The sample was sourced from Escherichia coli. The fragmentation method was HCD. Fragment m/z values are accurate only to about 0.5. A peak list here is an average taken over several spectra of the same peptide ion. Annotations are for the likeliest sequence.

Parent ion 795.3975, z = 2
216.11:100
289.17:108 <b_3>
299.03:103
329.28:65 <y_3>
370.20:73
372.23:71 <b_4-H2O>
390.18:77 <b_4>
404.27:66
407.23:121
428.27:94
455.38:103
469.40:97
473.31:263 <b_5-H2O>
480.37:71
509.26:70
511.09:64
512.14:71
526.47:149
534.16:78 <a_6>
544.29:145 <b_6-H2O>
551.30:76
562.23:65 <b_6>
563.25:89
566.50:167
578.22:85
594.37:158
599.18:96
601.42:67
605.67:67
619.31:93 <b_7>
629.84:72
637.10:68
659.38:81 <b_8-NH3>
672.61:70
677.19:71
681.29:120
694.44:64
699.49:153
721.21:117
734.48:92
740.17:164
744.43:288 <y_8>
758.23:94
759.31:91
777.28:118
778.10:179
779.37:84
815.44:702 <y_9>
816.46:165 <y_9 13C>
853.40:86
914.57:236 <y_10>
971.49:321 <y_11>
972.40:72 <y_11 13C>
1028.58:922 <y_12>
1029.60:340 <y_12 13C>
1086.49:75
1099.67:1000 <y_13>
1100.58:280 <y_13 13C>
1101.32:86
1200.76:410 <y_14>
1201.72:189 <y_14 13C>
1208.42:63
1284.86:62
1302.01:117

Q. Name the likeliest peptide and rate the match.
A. SSNTTAGGVATGSGLGPR
Certainty: 99%

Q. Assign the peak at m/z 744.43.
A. The peak at m/z 744.43 is assigned to y_8, which represents the last 8 residues (TGSGLGPR), charge 1+.

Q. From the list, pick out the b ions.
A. b3, b4, b6 and b7.

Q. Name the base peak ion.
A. The signal at m/z 1099.67 is annotated y_13: the last 13 residues (AGGVATGSGLGPR), charge 1+.